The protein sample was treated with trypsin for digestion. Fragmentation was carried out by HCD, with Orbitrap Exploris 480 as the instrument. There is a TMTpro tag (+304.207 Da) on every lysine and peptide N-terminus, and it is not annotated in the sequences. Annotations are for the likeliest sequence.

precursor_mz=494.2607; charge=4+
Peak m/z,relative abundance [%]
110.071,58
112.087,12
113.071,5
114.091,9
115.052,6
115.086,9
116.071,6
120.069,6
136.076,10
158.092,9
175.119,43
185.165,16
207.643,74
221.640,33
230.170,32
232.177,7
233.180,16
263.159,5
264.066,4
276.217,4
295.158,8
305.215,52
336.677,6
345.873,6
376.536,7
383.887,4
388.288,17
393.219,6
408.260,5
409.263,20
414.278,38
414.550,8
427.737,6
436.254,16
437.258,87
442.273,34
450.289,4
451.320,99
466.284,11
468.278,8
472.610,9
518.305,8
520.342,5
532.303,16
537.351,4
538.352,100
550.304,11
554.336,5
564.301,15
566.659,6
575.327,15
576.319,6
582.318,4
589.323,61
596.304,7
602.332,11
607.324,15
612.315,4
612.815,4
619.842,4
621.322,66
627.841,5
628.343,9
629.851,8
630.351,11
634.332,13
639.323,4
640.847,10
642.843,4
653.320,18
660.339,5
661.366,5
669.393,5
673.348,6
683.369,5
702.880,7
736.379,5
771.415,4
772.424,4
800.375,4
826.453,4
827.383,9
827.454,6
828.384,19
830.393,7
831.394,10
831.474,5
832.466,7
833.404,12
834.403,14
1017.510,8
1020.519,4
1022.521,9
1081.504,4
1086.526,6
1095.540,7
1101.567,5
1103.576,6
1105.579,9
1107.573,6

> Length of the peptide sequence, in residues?
The peptide is 11 residues long.

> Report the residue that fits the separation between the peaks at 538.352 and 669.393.
It works out to 131.041, which fits methionine (M) (residue mass 131.040).

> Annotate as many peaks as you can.
451.320: y1, 538.352: y2, 669.393: y3, 619.842: y8 2+, 442.273: b1, 221.640: b1 2+, 295.158: b2 2+, 596.304: b7 2+, 653.320: b8 2+, 520.342: y2-H2O, 414.278: a1, 110.071: H immonium, 112.087: R-NH3 immonium, 305.215: cleaved tag

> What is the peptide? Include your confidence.
HM[Oxidation]M[Oxidation]IRGENMSK (prob. 0.99)

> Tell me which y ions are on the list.
y1, y2, y3 and y8.

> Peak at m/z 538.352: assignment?
What appears at m/z 538.352 is y2, namely the last 2 residues (SK), charge 1+.

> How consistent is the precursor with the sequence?
Theoretical m/z 494.2608; mass error -0.3 ppm.